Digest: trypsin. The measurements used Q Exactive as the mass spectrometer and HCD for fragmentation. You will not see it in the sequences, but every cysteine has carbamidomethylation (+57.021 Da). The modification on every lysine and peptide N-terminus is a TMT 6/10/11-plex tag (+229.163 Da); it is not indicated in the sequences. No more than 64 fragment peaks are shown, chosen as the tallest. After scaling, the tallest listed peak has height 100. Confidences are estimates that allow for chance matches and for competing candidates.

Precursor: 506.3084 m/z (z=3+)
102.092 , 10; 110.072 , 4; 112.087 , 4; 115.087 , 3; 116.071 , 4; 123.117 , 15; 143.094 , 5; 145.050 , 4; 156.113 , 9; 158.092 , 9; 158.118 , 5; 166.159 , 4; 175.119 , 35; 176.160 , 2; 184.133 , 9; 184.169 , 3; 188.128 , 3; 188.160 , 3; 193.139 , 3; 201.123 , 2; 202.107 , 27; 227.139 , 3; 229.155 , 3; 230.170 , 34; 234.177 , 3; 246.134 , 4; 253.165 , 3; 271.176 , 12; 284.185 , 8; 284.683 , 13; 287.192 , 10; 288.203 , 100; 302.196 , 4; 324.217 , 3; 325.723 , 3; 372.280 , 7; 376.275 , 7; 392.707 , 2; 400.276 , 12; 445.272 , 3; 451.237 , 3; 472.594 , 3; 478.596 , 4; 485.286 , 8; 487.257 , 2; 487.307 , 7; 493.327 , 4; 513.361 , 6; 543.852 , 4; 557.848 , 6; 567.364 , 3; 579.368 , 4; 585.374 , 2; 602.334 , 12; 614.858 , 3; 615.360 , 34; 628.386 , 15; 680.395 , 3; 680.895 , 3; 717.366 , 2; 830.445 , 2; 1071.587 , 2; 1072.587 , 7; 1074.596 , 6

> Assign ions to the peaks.
288.203 -> y2, 175.119 -> y1, 615.360 -> b7^2, 230.170 -> whole tag, 628.386 -> b4, 602.334 -> internal DKE, 400.276 -> b2, 271.176 -> y2-NH3, 287.192 -> b1, 158.092 -> y1-NH3, 372.280 -> a2, 487.307 -> internal KE, 513.361 -> b3, 557.848 -> b6^2, 112.087 -> imm. R-NH3, 493.327 -> b5^2, 445.272 -> y5^2, 717.366 -> internal DKED

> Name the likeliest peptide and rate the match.
GIIDKEDLR [0.99]

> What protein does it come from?
Myosin regulatory light chain 11 (Myl11, P97457), residues 43 to 51 (shared; other genes: 1).

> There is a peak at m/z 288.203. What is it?
mz=288.203; ion=y2; description=the last 2 residues (LR), charge 1+

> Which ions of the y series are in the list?
y1, y2 and y5.

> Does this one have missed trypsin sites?
1 missed, following K5.